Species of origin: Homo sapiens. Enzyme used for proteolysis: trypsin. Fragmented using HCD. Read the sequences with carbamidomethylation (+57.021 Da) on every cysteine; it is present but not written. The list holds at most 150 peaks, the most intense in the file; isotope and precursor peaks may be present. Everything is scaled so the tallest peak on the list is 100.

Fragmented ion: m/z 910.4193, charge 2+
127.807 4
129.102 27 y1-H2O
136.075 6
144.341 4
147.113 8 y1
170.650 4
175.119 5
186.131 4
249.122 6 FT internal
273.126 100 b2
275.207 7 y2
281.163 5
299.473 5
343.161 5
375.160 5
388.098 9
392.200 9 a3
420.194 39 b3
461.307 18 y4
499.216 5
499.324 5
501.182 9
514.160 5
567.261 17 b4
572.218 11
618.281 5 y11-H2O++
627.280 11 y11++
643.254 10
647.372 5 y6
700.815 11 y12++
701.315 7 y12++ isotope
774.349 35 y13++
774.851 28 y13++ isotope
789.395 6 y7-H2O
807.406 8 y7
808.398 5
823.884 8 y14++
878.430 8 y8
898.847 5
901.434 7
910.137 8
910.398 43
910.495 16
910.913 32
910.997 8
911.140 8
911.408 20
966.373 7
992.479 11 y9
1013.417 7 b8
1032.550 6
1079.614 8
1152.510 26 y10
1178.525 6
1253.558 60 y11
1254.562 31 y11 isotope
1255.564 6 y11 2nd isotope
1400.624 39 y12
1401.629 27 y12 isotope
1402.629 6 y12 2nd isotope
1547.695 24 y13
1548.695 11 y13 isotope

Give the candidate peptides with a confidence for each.
#1 [Acetyl]-MVFFTCNACGESVKK (prob. 90%)